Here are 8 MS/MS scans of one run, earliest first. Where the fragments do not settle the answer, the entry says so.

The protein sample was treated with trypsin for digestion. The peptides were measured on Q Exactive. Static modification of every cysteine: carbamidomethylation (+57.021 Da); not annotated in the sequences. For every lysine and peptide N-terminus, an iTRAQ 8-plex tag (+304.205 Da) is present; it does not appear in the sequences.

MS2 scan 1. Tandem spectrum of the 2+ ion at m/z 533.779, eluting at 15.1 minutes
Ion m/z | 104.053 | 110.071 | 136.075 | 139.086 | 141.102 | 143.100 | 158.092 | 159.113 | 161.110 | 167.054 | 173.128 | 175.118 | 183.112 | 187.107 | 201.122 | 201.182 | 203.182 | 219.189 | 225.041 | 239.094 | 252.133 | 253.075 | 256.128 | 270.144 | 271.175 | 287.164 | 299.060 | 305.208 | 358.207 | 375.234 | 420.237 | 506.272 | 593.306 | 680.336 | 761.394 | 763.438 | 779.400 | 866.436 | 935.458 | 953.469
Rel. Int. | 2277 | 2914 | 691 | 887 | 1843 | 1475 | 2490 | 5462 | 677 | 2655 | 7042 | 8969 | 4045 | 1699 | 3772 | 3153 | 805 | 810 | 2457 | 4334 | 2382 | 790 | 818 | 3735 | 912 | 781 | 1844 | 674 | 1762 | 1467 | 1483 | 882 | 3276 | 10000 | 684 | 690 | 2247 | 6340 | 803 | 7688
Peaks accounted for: none made
Sequence: unidentified

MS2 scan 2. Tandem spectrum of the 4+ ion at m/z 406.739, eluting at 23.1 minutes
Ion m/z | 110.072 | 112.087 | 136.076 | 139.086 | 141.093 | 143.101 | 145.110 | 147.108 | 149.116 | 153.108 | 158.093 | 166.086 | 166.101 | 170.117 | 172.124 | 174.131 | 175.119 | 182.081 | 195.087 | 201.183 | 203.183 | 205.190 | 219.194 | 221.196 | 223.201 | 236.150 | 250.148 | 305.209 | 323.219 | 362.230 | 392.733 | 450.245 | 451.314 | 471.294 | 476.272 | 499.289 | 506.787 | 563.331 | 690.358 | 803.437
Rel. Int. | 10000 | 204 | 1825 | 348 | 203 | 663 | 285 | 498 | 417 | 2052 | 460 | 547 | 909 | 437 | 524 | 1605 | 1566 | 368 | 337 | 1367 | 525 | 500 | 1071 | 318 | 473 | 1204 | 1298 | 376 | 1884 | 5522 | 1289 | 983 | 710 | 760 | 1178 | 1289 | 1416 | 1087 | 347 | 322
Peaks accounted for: none made
Sequence: unknown

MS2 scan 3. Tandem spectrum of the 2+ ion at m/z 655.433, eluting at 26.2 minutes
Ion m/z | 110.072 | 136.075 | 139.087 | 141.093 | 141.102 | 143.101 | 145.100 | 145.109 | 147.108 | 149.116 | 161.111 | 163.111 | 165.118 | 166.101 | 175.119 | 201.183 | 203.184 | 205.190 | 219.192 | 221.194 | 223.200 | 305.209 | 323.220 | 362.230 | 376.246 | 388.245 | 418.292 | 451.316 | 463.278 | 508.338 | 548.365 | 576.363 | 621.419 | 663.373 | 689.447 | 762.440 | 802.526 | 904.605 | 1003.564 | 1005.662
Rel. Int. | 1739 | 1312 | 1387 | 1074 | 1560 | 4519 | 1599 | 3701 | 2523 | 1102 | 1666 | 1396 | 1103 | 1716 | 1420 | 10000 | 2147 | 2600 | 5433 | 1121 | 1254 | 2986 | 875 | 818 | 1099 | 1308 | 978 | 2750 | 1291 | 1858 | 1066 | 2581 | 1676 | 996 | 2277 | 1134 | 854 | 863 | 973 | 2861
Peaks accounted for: y1 = 451.316, y2 = 508.338, y3 = 621.419, y6 = 904.605, b2 = 463.278, b3 = 576.363, b4 = 689.447, b5 = 802.526, a3 = 548.365, intact tag = 305.209
Sequence: TGLIIGK
Conf.: 0.90
Bonds covered: 6 of 6

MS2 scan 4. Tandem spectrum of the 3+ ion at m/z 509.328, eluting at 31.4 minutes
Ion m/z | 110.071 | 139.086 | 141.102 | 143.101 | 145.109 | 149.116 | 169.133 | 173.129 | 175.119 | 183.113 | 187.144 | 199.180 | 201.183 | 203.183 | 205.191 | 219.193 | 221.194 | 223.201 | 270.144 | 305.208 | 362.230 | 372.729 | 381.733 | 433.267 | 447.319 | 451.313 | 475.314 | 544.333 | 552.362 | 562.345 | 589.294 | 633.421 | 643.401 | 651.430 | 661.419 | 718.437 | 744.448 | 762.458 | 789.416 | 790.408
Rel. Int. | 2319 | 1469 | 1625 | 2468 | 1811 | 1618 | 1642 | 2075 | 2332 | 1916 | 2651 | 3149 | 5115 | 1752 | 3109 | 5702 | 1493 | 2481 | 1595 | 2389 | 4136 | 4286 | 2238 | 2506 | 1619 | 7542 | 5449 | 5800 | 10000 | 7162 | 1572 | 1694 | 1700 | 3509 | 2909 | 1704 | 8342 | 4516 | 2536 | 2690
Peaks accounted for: y1 = 451.313, y2 = 552.362, y3 = 651.430, b1 = 362.230, b2 = 475.314, b3 = 562.345, b4 = 661.419, b5 = 762.458, y3-H2O = 633.421, b3-H2O = 544.333, b4-H2O = 643.401, b5-H2O = 744.448, a2 = 447.319, intact tag = 305.208
Sequence: GLSVTLVTK
Conf.: 0.99
Bonds covered: 8 of 8; Protein match: Glutathione reductase (GR, A0A1W5HMW5); Protein's organism: Ctenopharyngodon idella

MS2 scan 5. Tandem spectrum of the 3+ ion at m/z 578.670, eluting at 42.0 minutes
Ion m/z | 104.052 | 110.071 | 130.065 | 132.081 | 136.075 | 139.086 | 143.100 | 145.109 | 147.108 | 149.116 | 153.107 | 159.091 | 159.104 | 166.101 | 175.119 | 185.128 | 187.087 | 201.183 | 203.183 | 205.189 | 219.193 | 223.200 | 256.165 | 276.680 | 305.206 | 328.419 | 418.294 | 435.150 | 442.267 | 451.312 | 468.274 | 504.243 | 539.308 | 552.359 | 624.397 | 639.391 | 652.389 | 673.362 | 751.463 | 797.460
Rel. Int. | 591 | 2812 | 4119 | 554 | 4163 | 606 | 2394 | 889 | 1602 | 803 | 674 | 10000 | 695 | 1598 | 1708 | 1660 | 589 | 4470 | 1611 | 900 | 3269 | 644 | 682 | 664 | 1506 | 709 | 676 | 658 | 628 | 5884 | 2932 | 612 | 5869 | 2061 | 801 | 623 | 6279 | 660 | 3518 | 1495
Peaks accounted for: y1 = 451.312, y2 = 552.359, y2++ = 276.680, y3 = 639.391, y5 = 797.460, b1 = 468.274, b2 = 539.308, b3 = 652.389, b4 = 751.463, a3 = 624.397, internal AL = 185.128, Imm-Y = 136.075, Imm-W = 159.091
Sequence: YALVWGTSTK
Conf.: 0.98
Bonds covered: 8 of 9

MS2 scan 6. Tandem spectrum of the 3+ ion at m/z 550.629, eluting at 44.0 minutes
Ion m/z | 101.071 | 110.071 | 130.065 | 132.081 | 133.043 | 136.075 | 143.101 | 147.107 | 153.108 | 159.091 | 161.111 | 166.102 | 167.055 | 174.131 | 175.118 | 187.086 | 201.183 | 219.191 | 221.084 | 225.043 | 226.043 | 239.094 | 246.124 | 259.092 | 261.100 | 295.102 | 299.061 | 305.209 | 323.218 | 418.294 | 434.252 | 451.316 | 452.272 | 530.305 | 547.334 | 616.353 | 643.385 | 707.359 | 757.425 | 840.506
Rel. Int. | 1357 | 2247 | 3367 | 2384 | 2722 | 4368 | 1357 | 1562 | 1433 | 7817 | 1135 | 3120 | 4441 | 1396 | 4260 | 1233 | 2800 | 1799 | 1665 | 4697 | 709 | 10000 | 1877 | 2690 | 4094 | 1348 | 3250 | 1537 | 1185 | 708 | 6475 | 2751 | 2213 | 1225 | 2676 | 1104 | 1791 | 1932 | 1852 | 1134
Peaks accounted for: y1 = 175.118, y4 = 530.305, y5 = 643.385, y6 = 757.425, b1 = 434.252, b2 = 547.334, b3 = 707.359, Imm-Q = 101.071, Imm-C(cam) = 133.043, Imm-W = 159.091, intact tag = 305.209
Sequence: EICWNLQNIR
Conf.: 0.95
Bonds covered: 7 of 9

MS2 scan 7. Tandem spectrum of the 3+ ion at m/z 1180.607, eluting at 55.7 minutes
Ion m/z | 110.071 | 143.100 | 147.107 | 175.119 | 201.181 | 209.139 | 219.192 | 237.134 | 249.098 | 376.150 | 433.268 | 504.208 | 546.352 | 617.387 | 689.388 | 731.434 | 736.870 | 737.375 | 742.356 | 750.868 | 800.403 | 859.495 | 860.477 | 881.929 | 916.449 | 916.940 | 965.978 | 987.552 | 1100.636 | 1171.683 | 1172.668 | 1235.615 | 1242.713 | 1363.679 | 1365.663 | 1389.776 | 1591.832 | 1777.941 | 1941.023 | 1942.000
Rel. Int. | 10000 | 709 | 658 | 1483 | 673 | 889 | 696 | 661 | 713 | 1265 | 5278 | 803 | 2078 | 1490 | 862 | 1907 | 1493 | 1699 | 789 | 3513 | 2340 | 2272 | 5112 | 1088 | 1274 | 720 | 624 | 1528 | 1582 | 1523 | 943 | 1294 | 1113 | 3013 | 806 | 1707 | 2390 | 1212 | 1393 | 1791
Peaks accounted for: y1 = 175.119, y13++ = 800.403, y14++ = 881.929, b1 = 433.268, b10 = 1777.941, b11 = 1941.023, y15-H2O++ = 916.449, y15-NH3++ = 916.940, Imm-H = 110.071
Sequence: QTNNKYM[Oxidation]VSSYLTLISDQWM[Oxidation]PHSR
Conf.: 0.25

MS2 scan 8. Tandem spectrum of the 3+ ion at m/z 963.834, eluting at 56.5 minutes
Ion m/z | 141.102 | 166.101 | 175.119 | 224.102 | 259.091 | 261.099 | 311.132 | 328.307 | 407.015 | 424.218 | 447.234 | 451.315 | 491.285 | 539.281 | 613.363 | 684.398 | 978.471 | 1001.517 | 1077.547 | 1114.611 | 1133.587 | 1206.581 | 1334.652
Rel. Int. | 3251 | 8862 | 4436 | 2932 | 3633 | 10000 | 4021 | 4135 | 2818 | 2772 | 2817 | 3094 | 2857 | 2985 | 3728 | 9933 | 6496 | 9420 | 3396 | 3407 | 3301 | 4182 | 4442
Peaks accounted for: none made
Sequence: no reliable match